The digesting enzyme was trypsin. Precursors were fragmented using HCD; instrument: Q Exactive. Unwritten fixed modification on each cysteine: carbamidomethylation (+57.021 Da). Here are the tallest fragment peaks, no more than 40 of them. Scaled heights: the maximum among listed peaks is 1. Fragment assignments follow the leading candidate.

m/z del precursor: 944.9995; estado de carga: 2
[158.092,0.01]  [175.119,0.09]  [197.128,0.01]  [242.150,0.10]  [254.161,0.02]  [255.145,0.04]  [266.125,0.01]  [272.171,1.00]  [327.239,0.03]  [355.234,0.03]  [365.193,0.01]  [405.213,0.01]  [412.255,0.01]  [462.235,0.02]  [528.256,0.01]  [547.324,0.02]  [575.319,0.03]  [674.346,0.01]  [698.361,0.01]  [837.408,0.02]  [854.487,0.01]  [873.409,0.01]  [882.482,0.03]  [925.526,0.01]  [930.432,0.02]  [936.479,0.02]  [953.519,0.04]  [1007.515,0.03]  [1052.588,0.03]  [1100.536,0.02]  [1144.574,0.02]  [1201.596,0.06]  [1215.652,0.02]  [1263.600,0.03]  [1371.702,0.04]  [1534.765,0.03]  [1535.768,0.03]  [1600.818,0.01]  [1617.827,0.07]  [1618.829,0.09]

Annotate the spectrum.
175.119 [y1]; 272.171 [y2]; 674.346 [y6]; 837.408 [y7]; 936.479 [y8]; 1007.515 [y9]; 1144.574 [y10]; 1201.596 [y11]; 1371.702 [y13]; 1534.765 [y14]; 242.150 [b3]; 355.234 [b4]; 575.319 [b6]; 882.482 [b9]; 953.519 [b10]; 1052.588 [b11]; 1215.652 [b12]; 1617.827 [b16]; 158.092 [y1-NH3]; 254.161 [y2-H2O]; 255.145 [y2-NH3]; 327.239 [a4]; 547.324 [a6]; 854.487 [a9]; 925.526 [a10]; 266.125 [int(GHA)]; 365.193 [int(GIGH)]; 1535.768 [y14 M+1]; 1618.829 [b16 M+1]

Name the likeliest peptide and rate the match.
AGLIYGIGHAVYSISDPR (high, 99%)

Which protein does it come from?
Citrate synthase (Cthe_3027, A3DJU4, Acetivibrio thermocellus), residues 325 to 342.

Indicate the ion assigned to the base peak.
The signal at m/z 272.171 corresponds to y2, namely the last 2 residues (PR), charge 1+.

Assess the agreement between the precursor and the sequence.
Error +0.1 ppm vs. calculated m/z 944.9994.

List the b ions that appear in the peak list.
b3, b4, b6, b9, b10, b11, b12 and b16.